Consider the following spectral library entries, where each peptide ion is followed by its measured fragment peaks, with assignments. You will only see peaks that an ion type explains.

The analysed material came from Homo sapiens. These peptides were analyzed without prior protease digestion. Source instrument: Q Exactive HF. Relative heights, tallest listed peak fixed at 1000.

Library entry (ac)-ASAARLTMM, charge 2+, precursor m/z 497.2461
74.061=130 "T immonium"
86.061=70 "a1"
86.097=511 "L/I immonium"
104.053=1000 "M immonium"
114.055=171 "b1"
131.082=144 "internal SA-CO"
150.059=948 "y1"
159.076=42 "internal SA"
183.077=138 "b2-H2O"
201.087=157 "b2"
205.100=135 "internal TM-CO"
233.096=56 "internal TM"
254.114=193 "b3-H2O"
272.124=78 "b3"
281.099=391 "y2"
499.262=285 "b5"
584.353=68 "a6"
612.347=55 "b6"
651.330=154 "y5"
685.399=187 "a7"
695.385=392 "b7-H2O"
713.395=709 "b7"
722.371=880 "y6"
793.409=115 "y7"
816.436=78 "a8"
844.435=239 "b8"
880.437=66 "y8"
Assignment confidence: 0.99

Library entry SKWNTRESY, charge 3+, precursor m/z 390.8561
84.081=171 "K-NH3 immonium"
136.076=1000 "Y immonium"
159.092=150 "W immonium"
182.081=421 "y1"
198.124=48 "b2-H2O"
216.135=159 "b2"
269.114=31 "y2"
387.204=38 "b6 2+"
402.214=32 "b3"
442.723=61 "b7-H2O 2+"
451.728=70 "b7 2+"
542.265=68 "y8 2+"
554.257=96 "y4"
558.278=33 "internal WNTR"
655.304=80 "y5"
971.469=133 "b8-H2O"
Assignment confidence: 0.99

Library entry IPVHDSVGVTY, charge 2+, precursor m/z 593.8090
86.097=200 "L/I immonium"
110.072=242 "H immonium"
136.076=423 "Y immonium"
182.082=796 "y1"
183.150=44 "a2"
201.123=71 "internal VT"
211.145=57 "b2"
258.146=46 "internal GVT"
265.119=99 "y2-H2O"
283.129=1000 "y2"
447.271=72 "b4"
449.215=75 "internal PVHD"
503.273=85 "b10 2+"
562.299=105 "b5"
635.315=102 "internal PVHDSV"
730.387=90 "b7-H2O"
748.399=181 "b7"
805.421=879 "b8"
876.494=234 "a9"
886.482=45 "b9-H2O"
904.489=875 "b9"
987.525=166 "b10-H2O"
1005.535=36 "b10"
1055.516=70 "y10-H2O"
Assignment confidence: 0.99

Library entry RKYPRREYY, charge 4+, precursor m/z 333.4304
112.087=27 "R-NH3 immonium"
136.076=860 "Y immonium"
182.082=62 "y1"
216.124=21 "b3-NH3 2+"
268.177=44 "b2-NH3"
285.204=105 "b2"
286.512=28 "b6 3+"
420.272=414 "a3"
433.714=21 "y6-NH3 2+"
448.267=86 "b3"
485.278=30 "b7-NH3 2+"
883.443=1000 "y6"
958.568=449 "a7"
986.564=455 "b7"
1046.505=126 "y7"
1121.633=151 "a8"
1149.628=194 "b8"
Assignment confidence: 0.99

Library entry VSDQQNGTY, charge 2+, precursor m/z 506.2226
72.082=578 "V immonium"
74.061=165 "T immonium"
84.045=115 "Q-NH3 immonium"
87.056=29 "N immonium"
101.072=103 "Q immonium"
136.076=734 "Y immonium"
159.113=165 "a2"
182.082=1000 "y1"
187.108=188 "b2"
265.119=39 "y2-H2O"
283.129=98 "y2"
322.140=44 "y3-H2O"
331.125=46 "internal SDQ"
430.194=60 "b4"
436.183=60 "y4-H2O"
459.185=28 "internal SDQQ"
558.253=55 "b5"
Assignment confidence: 0.99

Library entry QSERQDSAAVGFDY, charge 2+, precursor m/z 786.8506
120.081=133 "F immonium"
136.076=145 "Y immonium"
177.103=86 "internal GF-CO"
182.081=97 "y1"
205.098=91 "internal GF"
263.103=112 "internal FD"
279.098=51 "y2-H2O"
297.108=395 "y2"
304.166=37 "internal VGF"
320.124=236 "internal GFD"
419.193=89 "internal VGFD"
483.186=39 "y4-H2O"
501.199=56 "y4"
527.748=33 "b10-H2O 2+"
536.755=27 "b10 2+"
565.266=67 "b11 2+"
600.269=54 "y5"
744.327=114 "b6"
902.397=344 "b8"
945.438=242 "a9"
955.428=245 "b9-H2O"
956.406=133 "b9-NH3"
973.432=1000 "b9"
1044.501=112 "a10"
1054.488=49 "b10-H2O"
1055.478=146 "b10-NH3"
1072.501=628 "b10"
1111.512=106 "b11-H2O"
1129.524=326 "b11"
1276.592=36 "b12"
1373.611=147 "b13-H2O"
Assignment confidence: 0.99